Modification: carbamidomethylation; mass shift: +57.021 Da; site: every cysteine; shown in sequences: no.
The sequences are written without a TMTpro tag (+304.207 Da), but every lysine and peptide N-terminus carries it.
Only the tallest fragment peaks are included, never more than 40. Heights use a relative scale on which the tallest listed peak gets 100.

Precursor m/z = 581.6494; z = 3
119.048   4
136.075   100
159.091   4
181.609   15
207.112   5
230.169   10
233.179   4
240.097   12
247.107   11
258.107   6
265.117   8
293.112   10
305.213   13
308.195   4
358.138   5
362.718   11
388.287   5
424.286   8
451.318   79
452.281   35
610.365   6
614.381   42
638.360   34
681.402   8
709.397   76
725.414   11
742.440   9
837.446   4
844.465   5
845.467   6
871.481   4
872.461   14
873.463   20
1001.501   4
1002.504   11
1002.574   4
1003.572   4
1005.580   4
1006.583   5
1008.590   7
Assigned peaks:
m/z 451.318: y1+ +K
m/z 614.381: y2+ +Y
m/z 742.440: y3+ +Q
m/z 871.481: y4+ +E
m/z 452.281: b1+ +F
m/z 638.360: b2+ +W
m/z 709.397: b3+ +A
m/z 872.461: b4+ +Y
m/z 1001.501: b5+ +E
m/z 725.414: y3-NH3+
m/z 424.286: a1+
m/z 610.365: a2+
m/z 681.402: a3+
m/z 844.465: a4+
m/z 240.097: EQ-H2O internal
m/z 258.107: EQ internal
m/z 265.117: YE-CO internal
m/z 293.112: YE internal
m/z 136.075: imm(Y)
m/z 159.091: imm(W)
m/z 305.213: intact tag
Suggested sequence: FWAYEQYK (99%)
Modifications: only the fixed ones
Molecular formula: C73[13C]14H121N13[15N]4O20
Monoisotopic mass: 1741.9325 Da
Precursor error: -3.5 ppm
Matched intensity: 78%
Cleavages seen: 7 of 7
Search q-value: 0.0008
Protein: Mitochondrial adenyl nucleotide antiporter SLC25A24 (SLC25A24, Q6NUK1)
Residues whose order the peaks leave open: none

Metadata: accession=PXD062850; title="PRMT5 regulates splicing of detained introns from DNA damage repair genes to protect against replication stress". The sample was prepared from Homo sapiens. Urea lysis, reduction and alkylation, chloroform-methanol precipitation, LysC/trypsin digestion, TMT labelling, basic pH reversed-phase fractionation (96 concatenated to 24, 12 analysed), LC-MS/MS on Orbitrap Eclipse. Sample details: material: Merkel cell carcinoma cells. Digested with trypsin. Acquired on Orbitrap Eclipse with HCD.